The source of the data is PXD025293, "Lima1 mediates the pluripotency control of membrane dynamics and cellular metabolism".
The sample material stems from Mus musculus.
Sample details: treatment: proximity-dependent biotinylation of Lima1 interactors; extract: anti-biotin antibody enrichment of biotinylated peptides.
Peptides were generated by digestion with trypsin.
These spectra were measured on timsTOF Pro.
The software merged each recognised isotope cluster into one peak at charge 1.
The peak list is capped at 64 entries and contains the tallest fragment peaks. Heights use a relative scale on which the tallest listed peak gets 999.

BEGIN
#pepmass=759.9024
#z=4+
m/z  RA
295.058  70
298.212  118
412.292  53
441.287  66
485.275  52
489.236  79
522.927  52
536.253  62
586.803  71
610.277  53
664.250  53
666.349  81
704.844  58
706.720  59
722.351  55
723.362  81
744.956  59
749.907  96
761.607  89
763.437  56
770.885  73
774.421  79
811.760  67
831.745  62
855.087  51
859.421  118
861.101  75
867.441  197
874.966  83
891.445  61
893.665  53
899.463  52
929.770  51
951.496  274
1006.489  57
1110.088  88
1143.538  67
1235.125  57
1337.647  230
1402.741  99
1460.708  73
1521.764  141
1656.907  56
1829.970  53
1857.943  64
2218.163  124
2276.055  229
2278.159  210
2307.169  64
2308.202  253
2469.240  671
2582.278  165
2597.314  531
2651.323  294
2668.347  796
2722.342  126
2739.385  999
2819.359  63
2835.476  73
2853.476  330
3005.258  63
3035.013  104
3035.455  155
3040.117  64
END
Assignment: ALIAAQYSGAQVRVLSAPPHFHFGQTNR (prob. 0.90)
Formula: C137H210N42O37 | Monoisotopic mass: 3035.5842 Da | Precursor error: -1.2 ppm | Explained intensity: 51% | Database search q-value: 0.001 | From protein: Elongation factor 1-gamma (Eef1g, Q9D8N0) | Species: Mus musculus | Neutral mass: 3035.580 Da | Order not shown by the fragments: A1-L2, Y7-S8, G9-S16, F23-R28
Identified fragments: y25 2739.385 | y24 2668.347 | y22 2469.240 | y23 2597.314 | y24-NH3 2651.323 | y26+++ 951.496 | y11 1337.647 | y25-NH3 2722.342 | y7 859.421 | b3 298.212 | y20++ 1110.088 | y26-NH3 2835.476 | y9 1143.538 | y12++ 704.844 | y8 1006.489 | y22++ 1235.125 | y6 722.351